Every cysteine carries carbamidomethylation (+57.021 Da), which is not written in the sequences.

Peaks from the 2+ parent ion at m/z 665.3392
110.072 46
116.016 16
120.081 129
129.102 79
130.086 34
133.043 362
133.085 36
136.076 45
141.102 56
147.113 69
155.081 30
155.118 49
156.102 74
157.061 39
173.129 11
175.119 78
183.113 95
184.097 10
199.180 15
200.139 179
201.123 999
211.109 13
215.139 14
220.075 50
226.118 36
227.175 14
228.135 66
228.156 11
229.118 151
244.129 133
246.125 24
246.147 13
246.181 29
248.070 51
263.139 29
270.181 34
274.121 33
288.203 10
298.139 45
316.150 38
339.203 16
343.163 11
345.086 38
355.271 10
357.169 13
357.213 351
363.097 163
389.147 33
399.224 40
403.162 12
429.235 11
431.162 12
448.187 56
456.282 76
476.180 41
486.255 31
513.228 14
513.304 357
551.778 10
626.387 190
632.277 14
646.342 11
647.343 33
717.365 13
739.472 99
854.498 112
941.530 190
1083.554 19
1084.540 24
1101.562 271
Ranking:
* DICSDILGVLD[-18.0106]K (90%)
PTMs: dehydration on D11; Chemical formula: C57H96N14O20S; Cleavages seen: 10 of 11; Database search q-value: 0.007; Precursor neutral mass: 1328.664 Da; Residues whose order the peaks leave open: D1-I2
Fragment annotation: 147.113 (y1) | 244.129 (y2) | 357.213 (y3) | 456.282 (y4) | 513.304 (y5) | 626.387 (y6) | 739.472 (y7) | 854.498 (y8) | 941.530 (y9) | 1101.562 (y10) | 229.118 (b2) | 389.147 (b3) | 476.180 (b4) | 129.102 (y1-H2O) | 130.086 (y1-NH3) | 226.118 (y2-H2O) | 339.203 (y3-H2O) | 1083.554 (y10-H2O) | 1084.540 (y10-NH3) | 211.109 (b2-H2O) | 201.123 (a2) | 448.187 (a4) | 199.180 (IL-CO internal) | 220.075 (CS-CO internal) | 227.175 (IL internal) | 246.125 (IC-CO internal) | 248.070 (CS internal) | 270.181 (LGV internal) | 274.121 (IC internal) | 298.139 (SDI-H2O internal) | 316.150 (SDI internal) | 345.086 (CSD-H2O internal) | 363.097 (CSD internal) | 399.224 (DILG internal) | 429.235 (SDIL internal) | 133.043 (immonium C(cam))

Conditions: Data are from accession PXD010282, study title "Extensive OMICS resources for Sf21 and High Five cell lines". The study's record names Spodoptera frugiperda and Trichoplusia ni. Proteolysis: trypsin. Processing: isotope clusters collapsed and converted to charge 1; other peaks left as measured.